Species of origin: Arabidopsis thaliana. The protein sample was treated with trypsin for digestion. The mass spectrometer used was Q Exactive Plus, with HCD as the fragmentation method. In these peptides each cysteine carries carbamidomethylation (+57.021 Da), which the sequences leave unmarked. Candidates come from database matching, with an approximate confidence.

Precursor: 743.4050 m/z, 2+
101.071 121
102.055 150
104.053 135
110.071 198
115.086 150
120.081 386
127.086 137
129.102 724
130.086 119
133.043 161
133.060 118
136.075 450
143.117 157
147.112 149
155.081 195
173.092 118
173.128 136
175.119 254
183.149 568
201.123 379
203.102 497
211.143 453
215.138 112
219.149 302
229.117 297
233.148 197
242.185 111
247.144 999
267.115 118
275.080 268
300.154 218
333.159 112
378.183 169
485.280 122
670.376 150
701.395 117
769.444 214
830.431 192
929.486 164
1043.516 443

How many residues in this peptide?
13 amino acid residues.

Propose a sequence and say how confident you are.
LKEVEAVCNPIIT
Posterior probability: 0.99
Alternative assignments: nothing close

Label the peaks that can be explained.
y1-H2O+ = 102.055; Imm-C(cam) = 133.043; y2-H2O+ = 215.138; y2+ = 233.148; b2+ = 242.185; b6+ = 670.376; b7+ = 769.444; b8+ = 929.486; b9+ = 1043.516

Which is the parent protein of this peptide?
Heat shock 70 kDa protein BIP1 (BIP1, Q9LKR3), residues 628 to 640; number of other genes with the same peptide: 4.

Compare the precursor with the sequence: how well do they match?
The expected m/z is 743.4027, making the error +3.1 ppm.